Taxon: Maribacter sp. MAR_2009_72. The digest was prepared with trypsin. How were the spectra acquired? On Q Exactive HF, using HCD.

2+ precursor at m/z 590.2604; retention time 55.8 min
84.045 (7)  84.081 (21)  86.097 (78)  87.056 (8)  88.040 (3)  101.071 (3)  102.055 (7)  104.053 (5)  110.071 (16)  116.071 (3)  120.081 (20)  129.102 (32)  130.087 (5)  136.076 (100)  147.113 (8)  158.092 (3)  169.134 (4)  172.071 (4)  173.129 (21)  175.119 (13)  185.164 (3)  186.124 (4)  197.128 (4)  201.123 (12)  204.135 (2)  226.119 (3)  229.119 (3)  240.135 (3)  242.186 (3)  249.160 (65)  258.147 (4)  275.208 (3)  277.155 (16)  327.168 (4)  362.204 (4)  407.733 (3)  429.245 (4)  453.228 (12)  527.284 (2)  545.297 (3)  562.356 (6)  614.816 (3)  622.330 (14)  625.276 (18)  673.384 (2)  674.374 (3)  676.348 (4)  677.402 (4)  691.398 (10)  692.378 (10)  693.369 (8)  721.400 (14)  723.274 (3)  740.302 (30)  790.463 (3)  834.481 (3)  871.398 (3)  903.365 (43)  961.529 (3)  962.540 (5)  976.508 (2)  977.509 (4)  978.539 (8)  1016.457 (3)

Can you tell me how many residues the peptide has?
Residue count: 9.

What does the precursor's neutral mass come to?
1178.506 Da, i.e. (m/z − 1.00728) × 2.

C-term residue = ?
R, that is, arginine.

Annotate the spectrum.
136.076: Imm-Y; 86.097: Imm-L/I; 249.160: a2; 903.365: y7; 740.302: y6; 120.081: Imm-F; 625.276: y5; 277.155: b2; 175.119: y1; 453.228: y3; 104.053: Imm-M; 1016.457: y8; 158.092: y1-17; 88.040: Imm-D; 723.274: y6-17

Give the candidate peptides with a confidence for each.
YLYDGDFMR
Posterior probability: 99%
Probably co-isolated: KSLESFLGNVESSLKK [z=3] - 147.113: y1; 275.208: y2; 562.356: y5; 691.398: y6; 790.463: y7; 961.529: y9; 976.508: b9